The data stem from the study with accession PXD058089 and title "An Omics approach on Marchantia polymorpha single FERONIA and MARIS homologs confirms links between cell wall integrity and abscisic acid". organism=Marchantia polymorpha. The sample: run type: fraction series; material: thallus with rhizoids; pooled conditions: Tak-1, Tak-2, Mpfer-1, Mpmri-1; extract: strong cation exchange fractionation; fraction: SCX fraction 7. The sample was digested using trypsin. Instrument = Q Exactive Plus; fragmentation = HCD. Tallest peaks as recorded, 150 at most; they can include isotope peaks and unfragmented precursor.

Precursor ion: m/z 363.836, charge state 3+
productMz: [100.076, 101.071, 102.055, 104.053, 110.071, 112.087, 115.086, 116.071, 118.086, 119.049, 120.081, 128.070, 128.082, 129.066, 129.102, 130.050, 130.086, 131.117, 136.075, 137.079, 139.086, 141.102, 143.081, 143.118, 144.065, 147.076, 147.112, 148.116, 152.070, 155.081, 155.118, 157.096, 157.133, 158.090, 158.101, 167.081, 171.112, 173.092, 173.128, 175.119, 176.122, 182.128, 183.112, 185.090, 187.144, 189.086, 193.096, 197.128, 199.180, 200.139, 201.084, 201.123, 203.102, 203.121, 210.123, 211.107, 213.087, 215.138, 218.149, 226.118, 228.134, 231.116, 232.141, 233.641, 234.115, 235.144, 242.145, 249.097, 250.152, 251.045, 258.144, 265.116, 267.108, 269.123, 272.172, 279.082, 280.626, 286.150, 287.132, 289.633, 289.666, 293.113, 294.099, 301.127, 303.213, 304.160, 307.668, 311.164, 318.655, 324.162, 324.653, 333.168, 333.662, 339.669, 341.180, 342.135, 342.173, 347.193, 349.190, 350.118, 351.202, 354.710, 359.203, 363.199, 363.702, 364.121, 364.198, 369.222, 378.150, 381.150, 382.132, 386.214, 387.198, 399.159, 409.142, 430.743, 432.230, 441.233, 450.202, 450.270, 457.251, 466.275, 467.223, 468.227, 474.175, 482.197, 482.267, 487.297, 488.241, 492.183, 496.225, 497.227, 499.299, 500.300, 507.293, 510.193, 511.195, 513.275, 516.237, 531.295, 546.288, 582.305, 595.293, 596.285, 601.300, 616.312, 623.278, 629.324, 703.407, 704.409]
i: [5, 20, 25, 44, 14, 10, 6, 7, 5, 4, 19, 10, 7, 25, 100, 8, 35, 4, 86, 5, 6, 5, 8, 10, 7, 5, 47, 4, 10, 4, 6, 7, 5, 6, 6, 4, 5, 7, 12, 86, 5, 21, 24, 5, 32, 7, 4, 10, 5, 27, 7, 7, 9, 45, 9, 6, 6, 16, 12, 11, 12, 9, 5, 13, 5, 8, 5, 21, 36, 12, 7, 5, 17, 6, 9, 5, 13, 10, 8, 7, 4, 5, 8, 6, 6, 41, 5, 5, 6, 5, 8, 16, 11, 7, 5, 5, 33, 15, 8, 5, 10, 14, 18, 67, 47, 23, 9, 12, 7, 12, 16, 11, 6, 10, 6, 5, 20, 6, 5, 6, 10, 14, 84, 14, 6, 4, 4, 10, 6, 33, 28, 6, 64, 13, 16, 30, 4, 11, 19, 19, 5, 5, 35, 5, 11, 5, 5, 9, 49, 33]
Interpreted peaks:
* 101.071 = immonium Q
* 102.055 = a1
* 110.071 = immonium H
* 112.087 = immonium R-17
* 136.075 = immonium Y
* 137.079 = immonium Y isotope
* 158.090 = y1-17
* 175.119 = y1
* 176.122 = y1 isotope
* 234.115 = y3^2+
* 249.097 = b2-18
* 267.108 = b2
* 286.150 = y2-18
* 287.132 = y2-17
* 304.160 = y2
* 381.150 = HDQ internal
* 382.132 = b3
* 467.223 = y3
* 468.227 = y3 isotope
* 482.197 = a4
* 492.183 = b4-18
* 510.193 = b4
* 511.195 = b4 isotope
* 623.278 = b5
Matches:
1) EHDQIYER 99%
Modifications: none
Share of listed intensity explained: 25%
Backbone bonds with an ion: 6 of 7
Protein: THO complex subunit 2 (Mp_1g20320, A0AAF6AS82)
Protein positions: 1950-1957
Measured neutral mass: 1088.486 Da